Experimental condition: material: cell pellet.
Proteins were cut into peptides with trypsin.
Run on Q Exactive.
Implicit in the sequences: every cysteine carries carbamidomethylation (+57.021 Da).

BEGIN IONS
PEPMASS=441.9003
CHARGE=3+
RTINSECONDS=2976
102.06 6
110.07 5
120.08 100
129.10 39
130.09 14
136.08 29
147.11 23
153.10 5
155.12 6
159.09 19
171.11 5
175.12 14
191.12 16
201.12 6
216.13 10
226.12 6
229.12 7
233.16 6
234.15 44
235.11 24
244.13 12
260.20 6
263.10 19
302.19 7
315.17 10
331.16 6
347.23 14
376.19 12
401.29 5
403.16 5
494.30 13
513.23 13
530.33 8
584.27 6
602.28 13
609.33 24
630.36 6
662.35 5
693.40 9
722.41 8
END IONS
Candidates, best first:
1) KDAESALDFLSK - 0.99
Formula: C58H94N14O21; Calculated mass: 1322.6718 Da; Mass error: +5.5 ppm; Explained intensity: 72%; Backbone bonds with an ion: 8 of 11; Protein: CarD family transcriptional regulator (FUT82_12310, A0A0B7GUN2); Order not shown by the fragments: K1-D2, E4-A6
Ion assignments:
147.11 → y1 +K
234.15 → y2 +S
347.23 → y3 +L
494.30 → y4 +F
609.33 → y5 +D
722.41 → y6 +L
244.13 → b2 +KD
315.17 → b3 +A
602.28 → b6 +ESA
129.10 → y1-H2O
130.09 → y1-NH3
226.12 → b2-H2O
513.23 → b5-H2O
584.27 → b6-H2O
216.13 → a2
201.12 → LS internal
229.12 → LD internal
235.11 → DF-CO internal
263.10 → DF internal
376.19 → LDF internal
102.06 → imm. E
120.08 → imm. F